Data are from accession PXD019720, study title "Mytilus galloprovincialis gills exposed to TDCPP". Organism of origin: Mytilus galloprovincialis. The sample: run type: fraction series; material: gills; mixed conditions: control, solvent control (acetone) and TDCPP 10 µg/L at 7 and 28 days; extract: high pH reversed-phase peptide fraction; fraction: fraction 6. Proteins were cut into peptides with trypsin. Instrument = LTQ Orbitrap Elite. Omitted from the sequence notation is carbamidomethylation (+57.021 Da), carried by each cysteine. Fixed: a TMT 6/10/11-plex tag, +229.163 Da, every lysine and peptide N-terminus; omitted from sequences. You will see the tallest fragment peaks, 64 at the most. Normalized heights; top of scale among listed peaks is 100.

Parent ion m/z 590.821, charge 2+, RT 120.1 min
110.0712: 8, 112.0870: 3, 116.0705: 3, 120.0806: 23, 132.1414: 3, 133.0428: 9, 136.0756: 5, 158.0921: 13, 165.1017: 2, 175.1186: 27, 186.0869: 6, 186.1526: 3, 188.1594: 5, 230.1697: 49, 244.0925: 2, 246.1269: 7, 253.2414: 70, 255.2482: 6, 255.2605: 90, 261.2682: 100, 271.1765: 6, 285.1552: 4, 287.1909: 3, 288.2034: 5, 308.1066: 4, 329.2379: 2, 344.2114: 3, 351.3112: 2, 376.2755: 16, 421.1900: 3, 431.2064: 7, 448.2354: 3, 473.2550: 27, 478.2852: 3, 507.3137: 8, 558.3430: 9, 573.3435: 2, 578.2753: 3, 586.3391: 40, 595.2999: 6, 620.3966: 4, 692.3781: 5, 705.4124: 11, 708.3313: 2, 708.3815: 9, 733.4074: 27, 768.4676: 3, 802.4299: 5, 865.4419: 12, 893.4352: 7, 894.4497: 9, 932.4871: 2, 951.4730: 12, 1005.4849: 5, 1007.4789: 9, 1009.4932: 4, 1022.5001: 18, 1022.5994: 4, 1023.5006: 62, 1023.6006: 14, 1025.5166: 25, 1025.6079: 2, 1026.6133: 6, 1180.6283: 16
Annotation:
112.0870: immonium R-NH3
120.0806: immonium F
133.0428: immonium C(cam)
158.0921: y1-NH3
175.1186: y1
230.1697: intact tag
271.1765: y2-NH3
287.1909: b1
288.2034: y2
344.2114: b2
421.1900: internal LFC
431.2064: y3-NH3
448.2354: y3
473.2550: b3
558.3430: a4
578.2753: y4-NH3
586.3391: b4
595.2999: y4
705.4124: a5
708.3815: y5
733.4074: b5
865.4419: a6
893.4352: b6
894.4497: y7
1180.6283: p
Putative IDs:
#1 GGELFCLR: 0.99
Chemical formula: C49[13C]4H86N13[15N]O14S | Calculated monoisotopic mass: 1179.6273 Da | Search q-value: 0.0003 | Protein's organism: Mytilus galloprovincialis | Residues the ladder does not order: none